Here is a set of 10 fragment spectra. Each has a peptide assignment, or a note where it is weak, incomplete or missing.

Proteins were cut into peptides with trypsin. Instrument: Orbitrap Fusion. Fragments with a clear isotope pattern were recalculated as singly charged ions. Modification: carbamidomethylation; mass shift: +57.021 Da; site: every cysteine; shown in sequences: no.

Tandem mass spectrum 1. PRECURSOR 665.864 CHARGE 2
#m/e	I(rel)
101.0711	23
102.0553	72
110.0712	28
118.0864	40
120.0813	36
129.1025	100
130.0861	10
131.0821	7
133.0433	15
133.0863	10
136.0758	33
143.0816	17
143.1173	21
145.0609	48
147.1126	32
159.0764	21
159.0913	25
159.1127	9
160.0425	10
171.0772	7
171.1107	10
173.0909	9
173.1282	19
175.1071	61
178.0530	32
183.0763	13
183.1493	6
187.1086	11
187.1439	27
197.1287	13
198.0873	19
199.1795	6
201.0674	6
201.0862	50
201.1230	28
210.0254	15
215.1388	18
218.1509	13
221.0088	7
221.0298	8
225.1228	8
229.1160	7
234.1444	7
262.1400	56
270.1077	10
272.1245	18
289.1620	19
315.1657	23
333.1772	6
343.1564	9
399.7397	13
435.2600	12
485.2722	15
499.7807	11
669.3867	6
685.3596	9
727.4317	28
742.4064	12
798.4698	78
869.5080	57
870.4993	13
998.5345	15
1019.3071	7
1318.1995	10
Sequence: LSIKDVAAAEASGV (99%)
Explained peaks: 102.0553 E immonium | 118.0864 y1 | 173.1282 a2 | 175.1071 y2 | 201.1230 b2 | 262.1400 y3 | 272.1245 int. AAE | 315.1657 y4-H2O | 333.1772 y4 | 399.7397 b8^2 | 435.2600 b9^2 | 499.7807 b10^2 | 727.4317 b7 | 798.4698 b8 | 869.5080 b9

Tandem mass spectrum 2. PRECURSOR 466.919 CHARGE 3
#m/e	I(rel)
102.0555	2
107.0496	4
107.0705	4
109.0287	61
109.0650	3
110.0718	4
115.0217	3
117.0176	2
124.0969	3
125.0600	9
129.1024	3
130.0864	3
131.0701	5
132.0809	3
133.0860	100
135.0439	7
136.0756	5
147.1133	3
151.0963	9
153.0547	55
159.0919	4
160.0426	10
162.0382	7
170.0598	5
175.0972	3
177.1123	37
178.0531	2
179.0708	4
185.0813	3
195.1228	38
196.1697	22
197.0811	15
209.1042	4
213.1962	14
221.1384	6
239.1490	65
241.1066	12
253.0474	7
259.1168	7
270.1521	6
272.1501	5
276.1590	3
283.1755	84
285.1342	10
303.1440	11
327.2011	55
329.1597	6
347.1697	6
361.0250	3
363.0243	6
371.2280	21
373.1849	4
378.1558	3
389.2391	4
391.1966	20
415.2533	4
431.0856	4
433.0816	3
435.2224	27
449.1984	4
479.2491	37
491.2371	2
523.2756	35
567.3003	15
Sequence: WAHLPYELLEK (80%)
Explained peaks: 102.0555 E immonium | 110.0718 H immonium | 129.1024 y1-H2O | 130.0864 y1-NH3 | 136.0756 Y immonium | 147.1133 y1 | 159.0919 W immonium | 195.1228 y3^2 | 276.1590 y2 | 371.2280 y3-H2O | 389.2391 y3

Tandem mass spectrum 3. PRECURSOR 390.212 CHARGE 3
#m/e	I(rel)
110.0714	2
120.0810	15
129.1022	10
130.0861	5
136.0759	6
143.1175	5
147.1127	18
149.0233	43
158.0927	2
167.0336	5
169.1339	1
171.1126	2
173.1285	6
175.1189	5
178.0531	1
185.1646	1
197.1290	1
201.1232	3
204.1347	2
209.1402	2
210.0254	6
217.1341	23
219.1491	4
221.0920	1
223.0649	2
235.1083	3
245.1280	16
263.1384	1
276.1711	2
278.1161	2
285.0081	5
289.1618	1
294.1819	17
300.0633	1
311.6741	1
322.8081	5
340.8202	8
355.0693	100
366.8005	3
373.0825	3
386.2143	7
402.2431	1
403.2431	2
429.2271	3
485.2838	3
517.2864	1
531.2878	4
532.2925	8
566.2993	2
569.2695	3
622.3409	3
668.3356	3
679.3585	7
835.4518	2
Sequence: VAYGGVHVPNR (90%)
Explained peaks: 110.0714 H immonium | 136.0759 Y immonium | 143.1175 a2 | 158.0927 y1-NH3 | 171.1126 b2 | 175.1189 y1 | 289.1618 y2 | 311.6741 y5^2 | 386.2143 y3 | 485.2838 y4 | 622.3409 y5 | 835.4518 y8

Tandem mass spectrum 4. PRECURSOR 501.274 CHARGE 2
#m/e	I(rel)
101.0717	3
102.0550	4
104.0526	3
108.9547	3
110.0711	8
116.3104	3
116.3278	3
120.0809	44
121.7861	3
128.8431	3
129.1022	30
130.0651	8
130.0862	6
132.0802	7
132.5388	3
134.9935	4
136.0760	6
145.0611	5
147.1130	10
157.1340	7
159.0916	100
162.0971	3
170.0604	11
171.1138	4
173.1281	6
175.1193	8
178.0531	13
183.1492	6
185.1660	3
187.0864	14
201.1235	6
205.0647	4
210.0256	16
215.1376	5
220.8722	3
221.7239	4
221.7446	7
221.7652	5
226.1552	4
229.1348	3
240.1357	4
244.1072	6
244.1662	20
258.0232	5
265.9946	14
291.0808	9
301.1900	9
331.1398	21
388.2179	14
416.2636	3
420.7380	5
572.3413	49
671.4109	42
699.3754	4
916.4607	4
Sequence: SGWVAISGPK (99%)
Explained peaks: 129.1022 y1-H2O | 130.0862 y1-NH3 | 145.0611 b2 | 147.1130 y1 | 159.0916 W immonium | 171.1138 int. VA | 173.1281 int. IS-CO | 201.1235 int. IS | 226.1552 y2-H2O | 244.1072 int. GW | 244.1662 y2 | 301.1900 y3 | 331.1398 b3 | 388.2179 y4 | 420.7380 y8-NH3^2 | 572.3413 y6 | 671.4109 y7

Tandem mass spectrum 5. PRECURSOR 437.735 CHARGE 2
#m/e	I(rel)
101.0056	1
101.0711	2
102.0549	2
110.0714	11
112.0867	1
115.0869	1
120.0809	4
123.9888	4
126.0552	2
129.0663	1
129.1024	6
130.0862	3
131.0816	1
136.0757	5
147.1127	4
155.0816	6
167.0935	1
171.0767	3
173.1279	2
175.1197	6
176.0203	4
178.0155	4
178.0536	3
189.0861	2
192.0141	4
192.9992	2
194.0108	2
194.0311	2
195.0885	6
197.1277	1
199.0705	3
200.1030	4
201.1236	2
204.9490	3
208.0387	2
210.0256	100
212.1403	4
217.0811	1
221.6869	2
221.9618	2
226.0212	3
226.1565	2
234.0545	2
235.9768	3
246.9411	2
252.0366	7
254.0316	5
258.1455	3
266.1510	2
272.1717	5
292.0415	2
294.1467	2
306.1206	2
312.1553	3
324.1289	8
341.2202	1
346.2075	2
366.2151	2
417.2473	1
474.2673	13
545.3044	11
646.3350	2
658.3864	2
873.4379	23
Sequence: ESLAGAAQK (99%)
Explained peaks: 101.0711 Q immonium | 102.0549 a1 | 129.1024 y1-H2O | 130.0862 y1-NH3 | 147.1127 y1 | 189.0861 a2 | 199.0705 b2-H2O | 217.0811 b2 | 258.1455 y2-NH3 | 312.1553 b3-H2O | 346.2075 y3 | 417.2473 y4 | 474.2673 y5 | 545.3044 y6 | 658.3864 y7

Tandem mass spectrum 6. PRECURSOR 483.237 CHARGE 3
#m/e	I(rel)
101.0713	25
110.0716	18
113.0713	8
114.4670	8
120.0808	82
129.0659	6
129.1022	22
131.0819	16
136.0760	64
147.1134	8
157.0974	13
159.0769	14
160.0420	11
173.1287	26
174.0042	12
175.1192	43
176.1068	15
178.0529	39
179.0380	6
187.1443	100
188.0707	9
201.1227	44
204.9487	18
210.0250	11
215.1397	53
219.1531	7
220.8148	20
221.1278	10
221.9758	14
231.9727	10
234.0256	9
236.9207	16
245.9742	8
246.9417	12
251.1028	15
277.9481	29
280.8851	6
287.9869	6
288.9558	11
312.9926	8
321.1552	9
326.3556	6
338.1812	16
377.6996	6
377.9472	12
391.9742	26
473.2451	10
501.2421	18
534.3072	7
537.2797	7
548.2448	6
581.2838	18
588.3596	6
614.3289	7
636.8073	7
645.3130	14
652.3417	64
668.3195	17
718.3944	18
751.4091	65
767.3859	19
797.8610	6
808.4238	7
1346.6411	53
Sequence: TGQFREDLYYR (99%)
Explained peaks: 101.0713 Q immonium | 120.0808 F immonium | 131.0819 a2 | 136.0760 Y immonium | 159.0769 b2 | 175.1192 y1 | 321.1552 y2-NH3 | 338.1812 y2 | 501.2421 y3 | 548.2448 int. FRED | 581.2838 y8^2 | 614.3289 y4 | 636.8073 y9-NH3^2 | 645.3130 y9^2 | 1346.6411 y10

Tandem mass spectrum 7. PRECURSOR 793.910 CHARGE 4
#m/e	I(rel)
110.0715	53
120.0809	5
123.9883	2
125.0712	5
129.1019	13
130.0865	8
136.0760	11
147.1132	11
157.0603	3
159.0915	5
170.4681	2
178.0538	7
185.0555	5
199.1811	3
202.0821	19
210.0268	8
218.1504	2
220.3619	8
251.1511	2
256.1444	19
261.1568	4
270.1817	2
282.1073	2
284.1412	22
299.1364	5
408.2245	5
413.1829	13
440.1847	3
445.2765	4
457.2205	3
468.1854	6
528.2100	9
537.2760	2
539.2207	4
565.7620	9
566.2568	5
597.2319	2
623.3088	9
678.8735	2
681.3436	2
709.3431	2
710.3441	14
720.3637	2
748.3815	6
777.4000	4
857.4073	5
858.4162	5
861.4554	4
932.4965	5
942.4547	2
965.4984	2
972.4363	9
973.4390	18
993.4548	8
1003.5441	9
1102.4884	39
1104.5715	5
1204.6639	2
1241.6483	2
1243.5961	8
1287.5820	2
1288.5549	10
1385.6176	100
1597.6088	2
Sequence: DGSAHAGIFHHLITLPTYHTAALSTDNLAK (90%)
Explained peaks: 110.0715 H immonium | 120.0809 F immonium | 129.1019 y1-H2O | 130.0865 y1-NH3 | 136.0760 Y immonium | 147.1132 y1 | 218.1504 y2 | 445.2765 y4 | 468.1854 b5 | 539.2207 b6 | 565.7620 b11^2 | 720.3637 b14-H2O^2 | 748.3815 y7 | 861.4554 y8 | 932.4965 y9 | 993.4548 b10 | 1003.5441 y10 | 1104.5715 y11 | 1241.6483 y12 | 1243.5961 b12

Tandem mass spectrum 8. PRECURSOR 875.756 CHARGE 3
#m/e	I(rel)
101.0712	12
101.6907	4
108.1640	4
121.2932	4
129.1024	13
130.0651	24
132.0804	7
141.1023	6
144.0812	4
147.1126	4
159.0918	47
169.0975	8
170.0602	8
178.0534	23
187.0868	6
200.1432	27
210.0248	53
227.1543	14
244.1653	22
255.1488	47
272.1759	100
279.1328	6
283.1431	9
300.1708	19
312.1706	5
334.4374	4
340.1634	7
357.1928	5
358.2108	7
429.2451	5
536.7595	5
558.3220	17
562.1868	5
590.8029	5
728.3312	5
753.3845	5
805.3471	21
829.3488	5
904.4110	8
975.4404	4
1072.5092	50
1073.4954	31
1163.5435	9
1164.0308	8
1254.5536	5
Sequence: WLGPTATYHGNLNQPAVSCEANPK (90%)
Explained peaks: 101.0712 Q immonium | 129.1024 y1-H2O | 141.1023 int. PA-CO | 147.1126 y1 | 159.0918 W immonium | 169.0975 int. PA | 244.1653 y2 | 272.1759 a2 | 300.1708 b2 | 340.1634 int. NQP | 357.1928 b3 | 358.2108 y3 | 429.2451 y4 | 536.7595 y10^2 | 805.3471 y7 | 904.4110 y8 | 975.4404 y9 | 1072.5092 y10 | 1163.5435 y22^2

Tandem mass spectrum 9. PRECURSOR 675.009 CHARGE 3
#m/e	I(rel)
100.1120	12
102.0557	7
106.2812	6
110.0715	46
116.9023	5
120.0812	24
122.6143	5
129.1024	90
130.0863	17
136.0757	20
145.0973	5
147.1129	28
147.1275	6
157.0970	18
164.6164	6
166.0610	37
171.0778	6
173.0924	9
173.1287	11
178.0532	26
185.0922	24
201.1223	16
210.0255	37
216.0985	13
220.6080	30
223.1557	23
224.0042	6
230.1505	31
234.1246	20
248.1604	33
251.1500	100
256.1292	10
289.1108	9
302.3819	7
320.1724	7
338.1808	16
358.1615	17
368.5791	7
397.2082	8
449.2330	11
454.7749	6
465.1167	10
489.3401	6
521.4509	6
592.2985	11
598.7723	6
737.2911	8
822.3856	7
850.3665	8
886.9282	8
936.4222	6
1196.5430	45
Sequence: LHSLFTKPYNTESGAETK (90%)
Explained peaks: 102.0557 E immonium | 110.0715 H immonium | 120.0812 F immonium | 129.1024 y1-H2O | 130.0863 y1-NH3 | 136.0757 Y immonium | 147.1129 y1 | 173.1287 int. SL-CO | 201.1223 int. SL | 216.0985 int. NT | 223.1557 a2 | 230.1505 y2-H2O | 248.1604 y2 | 251.1500 b2 | 320.1724 b3-H2O | 338.1808 b3 | 592.2985 y6 | 598.7723 y11^2 | 822.3856 y8 | 886.9282 y16^2 | 936.4222 y9 | 1196.5430 y11

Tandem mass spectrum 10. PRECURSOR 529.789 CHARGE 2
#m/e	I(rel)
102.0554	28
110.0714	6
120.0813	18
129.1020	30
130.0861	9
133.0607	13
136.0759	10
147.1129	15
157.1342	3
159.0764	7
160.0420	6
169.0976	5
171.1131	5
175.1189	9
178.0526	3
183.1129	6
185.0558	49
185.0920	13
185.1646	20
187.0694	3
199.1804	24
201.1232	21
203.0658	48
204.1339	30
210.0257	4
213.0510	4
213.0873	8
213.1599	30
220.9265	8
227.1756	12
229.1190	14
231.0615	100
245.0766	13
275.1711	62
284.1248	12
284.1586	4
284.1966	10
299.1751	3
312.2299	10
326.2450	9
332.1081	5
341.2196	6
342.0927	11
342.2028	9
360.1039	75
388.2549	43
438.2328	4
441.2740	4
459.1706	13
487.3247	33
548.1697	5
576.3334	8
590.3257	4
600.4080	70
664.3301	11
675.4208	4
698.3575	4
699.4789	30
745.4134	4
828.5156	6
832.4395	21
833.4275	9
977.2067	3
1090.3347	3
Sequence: DDEVIVIAGK (99%)
Explained peaks: 102.0554 E immonium | 129.1020 y1-H2O | 130.0861 y1-NH3 | 147.1129 y1 | 185.1646 int. VI-CO | 201.1232 int. EV-CO | 203.0658 a2 | 204.1339 y2 | 213.0510 b2-H2O | 213.1599 int. VI | 229.1190 int. EV | 231.0615 b2 | 245.0766 int. DE | 275.1711 y3 | 284.1966 int. VIA | 312.2299 int. VIV | 326.2450 int. IVI | 332.1081 a3 | 341.2196 int. VIAG | 342.0927 b3-H2O | 342.2028 int. EVI | 360.1039 b3 | 388.2549 y4 | 441.2740 int. EVIV | 459.1706 b4 | 487.3247 y5 | 600.4080 y6 | 699.4789 y7 | 828.5156 y8